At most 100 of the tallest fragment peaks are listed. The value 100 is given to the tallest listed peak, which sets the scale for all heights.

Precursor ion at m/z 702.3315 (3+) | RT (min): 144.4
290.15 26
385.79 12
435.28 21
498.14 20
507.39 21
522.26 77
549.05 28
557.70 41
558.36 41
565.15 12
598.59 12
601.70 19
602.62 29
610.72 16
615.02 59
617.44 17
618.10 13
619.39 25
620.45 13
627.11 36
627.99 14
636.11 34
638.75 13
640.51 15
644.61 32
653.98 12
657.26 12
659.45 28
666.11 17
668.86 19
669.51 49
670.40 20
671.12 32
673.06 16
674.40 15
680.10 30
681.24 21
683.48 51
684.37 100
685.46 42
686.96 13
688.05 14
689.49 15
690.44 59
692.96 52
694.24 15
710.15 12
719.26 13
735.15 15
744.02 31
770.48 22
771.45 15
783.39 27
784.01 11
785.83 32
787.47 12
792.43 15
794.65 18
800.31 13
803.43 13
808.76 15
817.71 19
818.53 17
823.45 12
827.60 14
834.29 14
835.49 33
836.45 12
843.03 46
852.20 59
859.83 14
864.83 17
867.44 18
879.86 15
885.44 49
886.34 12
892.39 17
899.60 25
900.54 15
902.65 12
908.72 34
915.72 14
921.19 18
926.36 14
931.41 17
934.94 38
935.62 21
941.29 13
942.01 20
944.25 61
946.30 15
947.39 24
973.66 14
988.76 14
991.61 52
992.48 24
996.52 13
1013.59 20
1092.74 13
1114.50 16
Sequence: AFALDTSEGVTQDTFSLM[Oxidation]R, probability 0.99
Mods: oxidation on M18; Calculated monoisotopic mass: 2103.9783 Da; Mass error: -2.7 ppm; Matched intensity: 33%; Cleavages seen: 13 of 18; Precursor neutral mass: 2103.973 Da; Cleavage: one end was not made by the enzyme
Peak annotations:
- 290.15: b3
- 435.28: y3
- 522.26: y4
- 557.70: y9^2
- 619.39: b6
- 620.45: b6 M+1
- 636.11: y11^2
- 669.51: y5
- 670.40: y5 M+1
- 744.02: y13^2
- 770.48: y6
- 792.43: b15^2
- 794.65: y14^2
- 835.49: b8
- 836.45: b8 M+1
- 852.20: y15^2
- 885.44: y7
- 886.34: y7 M+1
- 892.39: b9 or b17^2
- 908.72: y16^2
- 944.25: y17^2
- 991.61: b10
- 992.48: b10 M+1
- 1013.59: y8
- 1092.74: b11
- 1114.50: y9

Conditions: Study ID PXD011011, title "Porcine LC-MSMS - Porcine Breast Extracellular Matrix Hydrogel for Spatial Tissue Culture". The biological material was derived from Sus scrofa domesticus. Conditions of this sample: material: decellularized breast fatty tissue extracellular matrix. Cleaved with trypsin. These spectra were measured on LTQ Orbitrap Elite. Expect fragment mass errors of up to 0.5 m/z.